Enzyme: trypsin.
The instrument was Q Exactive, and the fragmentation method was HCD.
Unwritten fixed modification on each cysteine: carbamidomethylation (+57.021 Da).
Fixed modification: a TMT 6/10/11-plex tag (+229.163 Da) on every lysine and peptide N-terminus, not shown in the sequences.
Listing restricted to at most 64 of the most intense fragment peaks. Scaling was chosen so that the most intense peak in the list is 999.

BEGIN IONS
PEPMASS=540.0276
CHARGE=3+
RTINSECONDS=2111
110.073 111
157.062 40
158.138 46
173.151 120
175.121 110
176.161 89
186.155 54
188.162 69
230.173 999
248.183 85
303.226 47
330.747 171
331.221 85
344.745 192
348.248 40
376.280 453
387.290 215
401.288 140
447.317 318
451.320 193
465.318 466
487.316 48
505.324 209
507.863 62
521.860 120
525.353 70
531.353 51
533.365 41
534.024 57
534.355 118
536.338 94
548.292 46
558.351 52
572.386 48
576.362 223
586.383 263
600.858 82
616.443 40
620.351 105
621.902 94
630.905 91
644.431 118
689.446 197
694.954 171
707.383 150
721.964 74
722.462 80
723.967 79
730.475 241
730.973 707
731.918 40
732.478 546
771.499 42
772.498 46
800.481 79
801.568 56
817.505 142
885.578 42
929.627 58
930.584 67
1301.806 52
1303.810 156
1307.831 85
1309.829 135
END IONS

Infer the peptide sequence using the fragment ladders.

Precursor m/z 540.0276 at 3+ works out to 1617.061 Da neutral mass.

Reading the y ions from the C-terminus, with water plus a proton (19.018) as the start:
y1 376.280: +357.262 = K(+229.16)
y2 447.317: +71.037 = A
y3 576.362: +129.045 = E
y4 689.446: +113.084 = L/I
y5 817.505: +128.059 = Q
y6 930.584: +113.079 = L/I
The gap from the last y ion to the whole peptide (MH+) is 687.48, which corresponds to possibly K(+229.16) + T, after taking off the terminal +229.16 (order not shown)

For the b series, read from the N-terminus and start from a proton (1.007):
b1 331.221: +330.214 = T with the terminal +229.16
b3 801.568: +470.347 = possibly K(+229.16) + L/I (order not shown)
b4 929.627: +128.059 = Q

Joining the ladders at b 331.221 and y 930.584: 357.27 = K(+229.16)

TKIQLEAK matches; calculated mass 1617.043 Da. The ladders do not distinguish L from I.

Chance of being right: 99%
What each peak is: 376.280 y(1)+; 447.317 y(2)+; 576.362 y(3)+; 689.446 y(4)+; 817.505 y(5)+; 930.584 y(6)+; 644.431 y(7)++; 331.221 b(1)+; 344.745 b(2)++; 801.568 b(3)+; 401.288 b(3)++; 929.627 b(4)+; 465.318 b(4)++; 521.860 b(5)++; 586.383 b(6)++; 621.902 b(7)++; 558.351 y(3)-H2O+; 800.481 y(5)-NH3+; 303.226 a(1)+; 534.024 p-H2O+++; 534.355 p-NH3+++; 230.173 tag ion